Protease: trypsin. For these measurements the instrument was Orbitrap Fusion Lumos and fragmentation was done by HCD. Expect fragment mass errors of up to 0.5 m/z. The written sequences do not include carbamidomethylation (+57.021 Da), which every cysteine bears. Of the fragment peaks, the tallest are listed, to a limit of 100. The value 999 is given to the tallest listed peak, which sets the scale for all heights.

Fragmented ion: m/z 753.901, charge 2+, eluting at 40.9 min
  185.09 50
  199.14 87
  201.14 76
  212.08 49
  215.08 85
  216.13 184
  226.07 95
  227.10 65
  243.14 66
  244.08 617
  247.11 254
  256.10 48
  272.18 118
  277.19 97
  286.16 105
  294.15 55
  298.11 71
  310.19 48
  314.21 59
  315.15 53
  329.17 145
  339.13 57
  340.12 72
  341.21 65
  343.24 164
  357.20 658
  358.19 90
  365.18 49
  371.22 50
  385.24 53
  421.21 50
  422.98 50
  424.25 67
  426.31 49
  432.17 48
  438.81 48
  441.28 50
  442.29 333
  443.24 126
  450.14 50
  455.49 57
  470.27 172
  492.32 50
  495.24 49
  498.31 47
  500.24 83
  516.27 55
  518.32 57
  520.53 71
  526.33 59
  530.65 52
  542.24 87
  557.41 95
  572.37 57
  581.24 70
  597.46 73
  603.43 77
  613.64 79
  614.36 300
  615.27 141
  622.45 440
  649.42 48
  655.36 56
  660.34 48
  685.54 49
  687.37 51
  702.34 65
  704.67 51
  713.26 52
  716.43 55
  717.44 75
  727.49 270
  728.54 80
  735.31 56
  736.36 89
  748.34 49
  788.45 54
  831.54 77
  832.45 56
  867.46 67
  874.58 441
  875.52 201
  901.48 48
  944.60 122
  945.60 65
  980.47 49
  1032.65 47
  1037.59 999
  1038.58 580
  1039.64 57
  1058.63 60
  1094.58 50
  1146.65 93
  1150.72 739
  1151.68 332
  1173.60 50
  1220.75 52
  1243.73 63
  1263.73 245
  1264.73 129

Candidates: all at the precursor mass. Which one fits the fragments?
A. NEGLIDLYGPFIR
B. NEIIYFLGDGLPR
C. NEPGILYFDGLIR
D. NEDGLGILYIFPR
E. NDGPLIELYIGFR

B. Matched b and y ions stand at 4 for A, 13 for B, 5 for C, 3 for D and 3 for E.

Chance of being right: 99%
Fragment assignments:
ion	m/z
a2	216.13
b2-H2O	226.07
b2	244.08
y2	272.18
a3	329.17
b3-H2O	339.13
b3-NH3	340.12
b3	357.20
b3 isotope	358.19
y3	385.24
y4-H2O	424.25
y4	442.29
y4 isotope	443.24
b4	470.27
y5	557.41
y6	614.36
y7	727.49
y7 isotope	728.54
y8	874.58
y9	1037.59
y9 isotope	1038.58
a10	1094.58
y10	1150.72
y10 isotope	1151.68
y11	1263.73
y11 isotope	1264.73